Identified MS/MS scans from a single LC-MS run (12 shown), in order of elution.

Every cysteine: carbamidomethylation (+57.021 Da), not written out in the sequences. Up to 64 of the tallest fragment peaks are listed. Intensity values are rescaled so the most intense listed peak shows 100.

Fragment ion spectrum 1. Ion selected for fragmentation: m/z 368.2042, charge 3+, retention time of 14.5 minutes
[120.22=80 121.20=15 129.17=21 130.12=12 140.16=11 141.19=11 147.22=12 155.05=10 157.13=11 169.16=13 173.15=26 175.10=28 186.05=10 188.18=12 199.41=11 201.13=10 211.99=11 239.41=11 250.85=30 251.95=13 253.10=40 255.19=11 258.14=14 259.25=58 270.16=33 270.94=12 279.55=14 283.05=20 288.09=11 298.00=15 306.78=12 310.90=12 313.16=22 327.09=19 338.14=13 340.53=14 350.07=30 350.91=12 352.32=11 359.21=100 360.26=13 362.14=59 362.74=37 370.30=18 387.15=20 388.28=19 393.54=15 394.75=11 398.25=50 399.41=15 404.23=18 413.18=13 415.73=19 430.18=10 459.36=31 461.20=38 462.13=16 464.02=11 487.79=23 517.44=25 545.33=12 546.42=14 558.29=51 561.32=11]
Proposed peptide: QGSLSEAVRR, highly likely, 95%
Share of listed intensity explained: 16%
Fragment ions: 359.21 is y6^2, 459.36 is y8^2, 175.10 is y1, 487.79 is y9^2, 415.73 is y7^2, 186.05 is b2, 430.18 is y3

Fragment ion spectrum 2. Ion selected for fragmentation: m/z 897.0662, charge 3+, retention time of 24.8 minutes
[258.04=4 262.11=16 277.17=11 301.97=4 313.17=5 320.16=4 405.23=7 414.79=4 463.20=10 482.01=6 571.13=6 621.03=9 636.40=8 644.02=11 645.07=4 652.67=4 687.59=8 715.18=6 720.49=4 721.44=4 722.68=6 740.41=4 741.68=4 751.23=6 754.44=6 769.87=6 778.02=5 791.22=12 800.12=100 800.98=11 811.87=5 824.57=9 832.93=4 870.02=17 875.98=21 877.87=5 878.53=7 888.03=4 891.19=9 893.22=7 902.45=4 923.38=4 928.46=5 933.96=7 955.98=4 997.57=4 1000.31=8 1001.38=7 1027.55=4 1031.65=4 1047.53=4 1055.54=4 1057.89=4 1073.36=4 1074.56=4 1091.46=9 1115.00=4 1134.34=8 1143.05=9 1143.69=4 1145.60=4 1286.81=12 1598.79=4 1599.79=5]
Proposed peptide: AGEM(ox)GGGSGNTGVPGASPAAEGNKNQDSR, almost certain, 99%
Share of listed intensity explained: 44%
Fragment ions: 800.12 is y16^2, 262.11 is y2, 791.22 is y16-H2O^2 or y16-NH3^2, 1286.81 is y12, 644.02 is y12^2, 1091.46 is b13, 1143.05 is y25^2, 891.19 is prec-H2O^3, 687.59 is y13^2, 405.23 is b4, 928.46 is y19^2, 1599.79 is y16 iso1, 1074.56 is b13-NH3, 720.49 is b9, 1598.79 is y16, 1047.53 is y9, 1057.89 is y22^2, 258.04 is b3

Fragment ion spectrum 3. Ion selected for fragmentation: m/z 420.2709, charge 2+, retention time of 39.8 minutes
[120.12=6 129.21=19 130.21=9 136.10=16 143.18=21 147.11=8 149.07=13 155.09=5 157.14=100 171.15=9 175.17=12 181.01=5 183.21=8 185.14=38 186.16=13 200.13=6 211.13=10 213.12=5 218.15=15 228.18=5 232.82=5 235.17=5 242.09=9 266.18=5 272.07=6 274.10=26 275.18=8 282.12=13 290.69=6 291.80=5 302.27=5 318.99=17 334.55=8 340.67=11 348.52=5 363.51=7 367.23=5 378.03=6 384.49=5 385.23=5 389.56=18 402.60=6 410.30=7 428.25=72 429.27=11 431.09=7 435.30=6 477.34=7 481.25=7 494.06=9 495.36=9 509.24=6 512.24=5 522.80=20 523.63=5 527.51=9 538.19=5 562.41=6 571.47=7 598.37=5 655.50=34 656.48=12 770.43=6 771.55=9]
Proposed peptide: ALGAVPLAK, almost certain, 99%
Share of listed intensity explained: 42%
Fragment ions: 157.14 is a2, 428.25 is y4, 185.14 is b2, 655.50 is y7, 218.15 is y2, 656.48 is y7 iso1, 429.27 is y4 iso1, 242.09 is b3, 147.11 is y1, 410.30 is y4-H2O, 509.24 is b6, 200.13 is y2-H2O, 598.37 is y6

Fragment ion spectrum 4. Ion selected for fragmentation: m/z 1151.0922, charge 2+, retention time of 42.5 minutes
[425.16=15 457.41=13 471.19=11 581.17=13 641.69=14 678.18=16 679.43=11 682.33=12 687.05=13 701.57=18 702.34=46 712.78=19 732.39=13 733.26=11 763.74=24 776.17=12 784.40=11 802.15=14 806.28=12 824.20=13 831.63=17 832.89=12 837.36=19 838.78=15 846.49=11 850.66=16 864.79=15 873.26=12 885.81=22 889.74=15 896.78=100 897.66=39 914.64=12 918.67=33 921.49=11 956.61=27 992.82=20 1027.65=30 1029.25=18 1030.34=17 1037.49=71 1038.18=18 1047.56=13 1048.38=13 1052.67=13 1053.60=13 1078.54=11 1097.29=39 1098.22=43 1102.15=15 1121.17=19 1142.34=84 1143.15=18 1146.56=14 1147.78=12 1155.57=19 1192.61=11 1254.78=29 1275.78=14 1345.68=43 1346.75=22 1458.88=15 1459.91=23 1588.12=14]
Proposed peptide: VKQETQEIAKVESEPMLEGR, almost certain, 99%
Share of listed intensity explained: 36%
Fragment ions: 1142.34 is prec-H2O^2, 1037.49 is y18^2, 702.34 is y6, 1345.68 is y12, 918.67 is y8, 1027.65 is b9, 1254.78 is b11, 956.61 is b8, 1346.75 is y12 iso1, 1155.57 is b10, 831.63 is y7, 1458.88 is y13, 1146.56 is y10, 1588.12 is y14, 457.41 is a4 or y4-NH3, 1047.56 is y9

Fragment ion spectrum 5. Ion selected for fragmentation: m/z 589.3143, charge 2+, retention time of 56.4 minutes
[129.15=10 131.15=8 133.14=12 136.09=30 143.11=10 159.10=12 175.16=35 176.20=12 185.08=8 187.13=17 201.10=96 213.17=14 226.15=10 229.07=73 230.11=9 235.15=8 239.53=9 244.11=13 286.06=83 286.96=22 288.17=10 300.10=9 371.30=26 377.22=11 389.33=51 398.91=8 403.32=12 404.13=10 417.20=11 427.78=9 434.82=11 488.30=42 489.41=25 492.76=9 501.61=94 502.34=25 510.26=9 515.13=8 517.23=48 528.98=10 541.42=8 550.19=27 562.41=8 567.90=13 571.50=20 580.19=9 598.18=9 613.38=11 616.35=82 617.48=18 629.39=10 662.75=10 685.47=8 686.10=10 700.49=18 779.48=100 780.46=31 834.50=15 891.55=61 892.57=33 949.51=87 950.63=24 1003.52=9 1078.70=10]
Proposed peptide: VEGLYVNLDR, almost certain, 99%
Share of listed intensity explained: 50%
Fragment ions: 779.48 is y6, 201.10 is a2, 949.51 is y8, 286.06 is b3, 616.35 is y5, 229.07 is b2, 517.23 is y4, 175.16 is y1, 780.46 is y6 iso1, 136.09 is imm Y, 371.30 is a4, 950.63 is y8 iso1, 617.48 is y5 iso1, 403.32 is y3, 1078.70 is y9, 1003.52 is b9, 580.19 is prec-H2O^2, 562.41 is b5

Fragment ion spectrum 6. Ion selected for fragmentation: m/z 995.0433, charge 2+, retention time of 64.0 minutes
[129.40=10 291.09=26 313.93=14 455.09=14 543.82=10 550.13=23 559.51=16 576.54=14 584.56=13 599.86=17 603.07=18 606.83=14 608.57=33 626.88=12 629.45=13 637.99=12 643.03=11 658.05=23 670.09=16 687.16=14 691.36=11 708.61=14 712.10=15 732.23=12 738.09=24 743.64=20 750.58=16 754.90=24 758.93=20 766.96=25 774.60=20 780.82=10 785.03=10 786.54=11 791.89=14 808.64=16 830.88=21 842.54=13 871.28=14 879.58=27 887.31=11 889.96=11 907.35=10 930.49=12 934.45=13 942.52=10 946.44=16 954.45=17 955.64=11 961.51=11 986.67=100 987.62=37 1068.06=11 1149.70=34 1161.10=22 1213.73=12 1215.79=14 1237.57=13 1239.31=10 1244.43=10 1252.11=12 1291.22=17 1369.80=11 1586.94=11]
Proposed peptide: RFGVSLNPDTQVVATLGSK, highly likely, 90%
Share of listed intensity explained: 12%
Fragment ions: 608.57 is y12^2 or b11^2, 291.09 is y3, 774.60 is y8 or b7, 559.51 is y6-NH3, 1215.79 is y12 or b11, 576.54 is y6, 129.40 is a1 or y1-H2O

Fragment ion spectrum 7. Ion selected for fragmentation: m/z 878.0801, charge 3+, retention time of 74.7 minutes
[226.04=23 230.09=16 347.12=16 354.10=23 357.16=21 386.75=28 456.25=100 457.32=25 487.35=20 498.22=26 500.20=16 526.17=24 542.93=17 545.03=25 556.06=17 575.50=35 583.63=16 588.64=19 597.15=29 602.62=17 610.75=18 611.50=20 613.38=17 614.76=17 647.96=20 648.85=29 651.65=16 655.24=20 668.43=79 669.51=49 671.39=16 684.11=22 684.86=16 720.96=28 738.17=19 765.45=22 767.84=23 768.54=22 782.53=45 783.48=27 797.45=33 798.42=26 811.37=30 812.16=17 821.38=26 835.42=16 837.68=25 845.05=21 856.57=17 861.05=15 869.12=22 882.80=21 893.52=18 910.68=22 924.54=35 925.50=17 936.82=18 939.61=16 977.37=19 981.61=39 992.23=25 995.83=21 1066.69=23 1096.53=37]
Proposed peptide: CGGGYCGVIAATAGAGLDAQNPDPALR, highly likely, 90%
Share of listed intensity explained: 35%
Fragment ions: 456.25 is y4, 668.43 is y6, 782.53 is y7, 981.61 is y9, 1096.53 is y10, 924.54 is b9, 811.37 is b8, 783.48 is y7 iso1, 457.32 is y4 iso1, 1066.69 is b11, 684.11 is b15^2, 765.45 is y7-NH3, 910.68 is y8, 655.24 is b6, 893.52 is y8-NH3, 925.50 is b9 iso1

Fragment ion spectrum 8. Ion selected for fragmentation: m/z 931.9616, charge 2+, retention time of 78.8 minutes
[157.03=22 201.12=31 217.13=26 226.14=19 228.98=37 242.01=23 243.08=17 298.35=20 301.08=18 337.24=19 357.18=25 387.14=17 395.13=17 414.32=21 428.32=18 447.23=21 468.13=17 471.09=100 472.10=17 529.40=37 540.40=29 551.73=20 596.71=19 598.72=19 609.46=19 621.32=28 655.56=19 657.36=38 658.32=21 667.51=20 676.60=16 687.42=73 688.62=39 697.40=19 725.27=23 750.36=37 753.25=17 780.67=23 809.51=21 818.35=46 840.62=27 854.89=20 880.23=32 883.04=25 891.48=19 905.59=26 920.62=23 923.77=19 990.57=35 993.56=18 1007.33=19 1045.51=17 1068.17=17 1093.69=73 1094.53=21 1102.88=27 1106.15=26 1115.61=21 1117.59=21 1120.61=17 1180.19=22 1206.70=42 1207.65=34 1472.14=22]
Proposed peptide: DIQNWISTSMPEWKK, almost certain, 99%
Share of listed intensity explained: 39%
Fragment ions: 471.09 is b4, 1093.69 is y9, 687.42 is y5, 818.35 is y6, 1206.70 is y10, 688.62 is y5 iso1, 657.36 is b5, 228.98 is b2, 1207.65 is y10 iso1, 201.12 is a2, 905.59 is y7, 357.18 is b3, 1094.53 is y9 iso1, 658.32 is b5 iso1, 472.10 is b4 iso1, 1045.51 is b9, 753.25 is b6-NH3

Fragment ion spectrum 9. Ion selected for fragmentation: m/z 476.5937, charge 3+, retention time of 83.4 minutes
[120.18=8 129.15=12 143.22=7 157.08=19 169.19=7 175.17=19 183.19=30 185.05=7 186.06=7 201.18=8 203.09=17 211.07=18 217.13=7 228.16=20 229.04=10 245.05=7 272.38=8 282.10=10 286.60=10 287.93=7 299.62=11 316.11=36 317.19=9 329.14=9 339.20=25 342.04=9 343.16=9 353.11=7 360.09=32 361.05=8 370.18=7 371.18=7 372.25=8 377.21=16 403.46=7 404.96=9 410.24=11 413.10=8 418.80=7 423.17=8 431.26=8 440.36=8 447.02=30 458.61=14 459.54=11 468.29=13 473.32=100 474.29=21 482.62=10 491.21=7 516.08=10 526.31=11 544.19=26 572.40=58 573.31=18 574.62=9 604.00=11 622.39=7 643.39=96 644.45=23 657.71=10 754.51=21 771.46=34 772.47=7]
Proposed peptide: SDLMPLQAVLNAR, almost certain, 99%
Share of listed intensity explained: 53%
Fragment ions: 473.32 is y4, 643.39 is y6, 572.40 is y5, 316.11 is b3, 771.46 is y7, 360.09 is y3, 544.19 is b5, 644.45 is y6 iso1, 474.29 is y4 iso1, 228.16 is y2-H2O, 175.17 is y1, 157.08 is y1-H2O, 573.31 is y5 iso1, 203.09 is b2, 329.14 is b6^2, 361.05 is y3 iso1, 491.21 is y9^2, 185.05 is b2-H2O, 772.47 is y7 iso1

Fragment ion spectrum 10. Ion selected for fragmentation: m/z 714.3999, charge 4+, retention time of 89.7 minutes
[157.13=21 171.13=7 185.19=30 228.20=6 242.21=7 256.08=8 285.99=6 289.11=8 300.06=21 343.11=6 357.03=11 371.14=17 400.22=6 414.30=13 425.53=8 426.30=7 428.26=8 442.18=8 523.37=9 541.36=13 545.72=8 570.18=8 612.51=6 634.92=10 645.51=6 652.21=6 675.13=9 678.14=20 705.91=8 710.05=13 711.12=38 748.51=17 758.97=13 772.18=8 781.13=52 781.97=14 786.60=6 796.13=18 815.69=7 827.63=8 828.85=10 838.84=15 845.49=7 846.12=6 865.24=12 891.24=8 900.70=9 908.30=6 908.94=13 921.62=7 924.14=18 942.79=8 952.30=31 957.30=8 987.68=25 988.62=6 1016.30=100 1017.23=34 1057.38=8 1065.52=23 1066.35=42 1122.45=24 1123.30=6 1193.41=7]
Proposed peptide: LADAVAALVGAGGLDPDRLHQEAVLIAAK, almost certain, 99%
Share of listed intensity explained: 59%
Fragment ions: 1016.30 is y20^2, 781.13 is y14^2, 1066.35 is b13, 711.12 is y21^3, 952.30 is y18^2 or b11, 185.19 is b2, 987.68 is y19^2, 1122.45 is y22^2, 1065.52 is y21^2, 157.13 is a2, 300.06 is b3, 371.14 is b4, 748.51 is y22^3, 838.84 is y15^2, 541.36 is b6, 710.05 is prec-H2O^4, 828.85 is y25^3, 523.37 is b6-H2O, 675.13 is y12^2 or b21-H2O^3, 442.18 is a5, 772.18 is y23^3 or y14-H2O^2, 957.30 is b20^2, 289.11 is y3, 1193.41 is y24^2

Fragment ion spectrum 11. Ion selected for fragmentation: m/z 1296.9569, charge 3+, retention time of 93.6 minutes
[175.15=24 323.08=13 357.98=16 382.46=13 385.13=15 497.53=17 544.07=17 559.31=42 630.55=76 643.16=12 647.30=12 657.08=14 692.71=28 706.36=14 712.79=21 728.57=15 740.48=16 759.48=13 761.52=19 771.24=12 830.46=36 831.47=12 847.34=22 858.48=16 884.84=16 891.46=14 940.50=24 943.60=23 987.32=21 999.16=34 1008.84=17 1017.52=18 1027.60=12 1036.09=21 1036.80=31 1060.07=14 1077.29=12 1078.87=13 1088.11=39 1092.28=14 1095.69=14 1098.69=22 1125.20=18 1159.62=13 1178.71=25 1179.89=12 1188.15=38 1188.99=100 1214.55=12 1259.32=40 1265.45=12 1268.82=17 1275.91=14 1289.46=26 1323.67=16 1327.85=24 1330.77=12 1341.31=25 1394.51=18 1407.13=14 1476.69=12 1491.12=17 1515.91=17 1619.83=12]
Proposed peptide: NQDIAPLRAEM(ox)EAIYSPSELEGLSDEALAEAGNNVR, highly likely, 90%
Share of listed intensity explained: 28%
Fragment ions: 630.55 is y6, 559.31 is y5, 1259.32 is y35^3, 830.46 is y8, 1178.71 is b21-H2O^2, 175.15 is y1, 943.60 is y9, 1036.09 is y20^2, 1515.91 is y15, 1491.12 is y28^2, 728.57 is b13^2, 891.46 is b8-NH3, 759.48 is y7, 831.47 is y8 iso1

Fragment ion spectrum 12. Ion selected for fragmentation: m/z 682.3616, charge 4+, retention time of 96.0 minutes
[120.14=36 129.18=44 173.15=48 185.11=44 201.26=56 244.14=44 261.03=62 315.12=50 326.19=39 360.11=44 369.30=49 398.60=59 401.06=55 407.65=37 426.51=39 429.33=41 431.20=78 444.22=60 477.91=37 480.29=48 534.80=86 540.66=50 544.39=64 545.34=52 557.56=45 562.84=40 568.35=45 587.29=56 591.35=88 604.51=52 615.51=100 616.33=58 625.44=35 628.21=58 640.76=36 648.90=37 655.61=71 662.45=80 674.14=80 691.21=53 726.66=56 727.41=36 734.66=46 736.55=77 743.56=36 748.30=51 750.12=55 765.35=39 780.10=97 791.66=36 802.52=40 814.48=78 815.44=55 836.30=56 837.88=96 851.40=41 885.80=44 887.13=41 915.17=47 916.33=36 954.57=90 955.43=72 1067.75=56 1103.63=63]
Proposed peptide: AGWKPADLDLIEANEAFAAQALAVNK, almost certain, 99%
Share of listed intensity explained: 31%
Fragment ions: 615.51 is y6, 954.57 is b9, 674.14 is y13^2, 814.48 is y8, 431.20 is y4, 655.61 is b12^2, 544.39 is y5, 1103.63 is y11, 261.03 is y2, 691.21 is b13^2, 748.30 is b14^2, 315.12 is b3, 129.18 is b2 or y1-H2O, 360.11 is y3, 887.13 is y17^2, 477.91 is b9^2, 743.56 is y7, 120.14 is imm F

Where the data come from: The sample was sourced from Methylorubrum extorquens PA1. Recorded for this sample: strain: PA1; material: bacterial cells. Digest: trypsin. Spectra were recorded on Orbitrap Fusion using HCD fragmentation. Fragments were measured at unit resolution, so match them within 0.5 m/z.